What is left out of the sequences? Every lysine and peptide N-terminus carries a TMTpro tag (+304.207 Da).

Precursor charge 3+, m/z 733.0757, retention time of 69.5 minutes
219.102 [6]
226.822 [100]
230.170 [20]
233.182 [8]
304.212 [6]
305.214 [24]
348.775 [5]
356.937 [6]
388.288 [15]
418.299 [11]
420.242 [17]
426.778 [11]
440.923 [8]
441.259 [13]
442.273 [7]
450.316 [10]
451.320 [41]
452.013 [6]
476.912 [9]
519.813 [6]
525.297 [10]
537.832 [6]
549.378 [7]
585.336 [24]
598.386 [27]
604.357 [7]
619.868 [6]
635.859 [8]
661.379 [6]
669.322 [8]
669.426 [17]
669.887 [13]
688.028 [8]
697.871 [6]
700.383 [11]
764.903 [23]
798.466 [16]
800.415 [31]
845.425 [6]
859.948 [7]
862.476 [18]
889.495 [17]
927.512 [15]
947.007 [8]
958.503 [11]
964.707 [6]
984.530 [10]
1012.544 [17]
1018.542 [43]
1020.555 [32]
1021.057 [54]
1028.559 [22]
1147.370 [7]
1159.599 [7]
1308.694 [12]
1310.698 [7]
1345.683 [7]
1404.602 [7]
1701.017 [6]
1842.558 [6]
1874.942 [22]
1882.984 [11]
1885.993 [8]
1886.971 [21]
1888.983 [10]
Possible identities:
1. DKWMTEEAFK, 99%
Modifications: only the fixed ones | Chemical formula: C82[13C]21H160N16[15N]6O27S | Theoretical neutral mass: 2196.2071 Da | Bonds covered: 9 of 9 | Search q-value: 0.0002 | Order taken from the database: none
Annotated peaks: 451.320 -> y(1) | 800.415 -> b(8)++ | 598.386 -> y(2) | 585.336 -> b(4)++ | 305.214 -> intact tag | 764.903 -> b(7)++ | 1028.559 -> y(6) | 889.495 -> y(9)++ | 669.426 -> y(3) | 420.242 -> b(1) | 798.466 -> y(4) | 927.512 -> y(5) | 700.383 -> b(6)++ | 426.778 -> b(2)++ | 635.859 -> b(5)++ | 1159.599 -> y(7) | 1345.683 -> y(8) | 519.813 -> b(3)++

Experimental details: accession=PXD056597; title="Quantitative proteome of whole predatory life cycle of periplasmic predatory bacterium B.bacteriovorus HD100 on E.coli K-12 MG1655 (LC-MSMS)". Sample origin: Bdellovibrio bacteriovorus HD100. Conditions of this sample: strain: HD100 and K-12 MG1655; material: cell pellet; genotype: wild type; medium: Ca/HEPES buffer. Proteolytic enzyme: trypsin. Recorded on Orbitrap Fusion Lumos.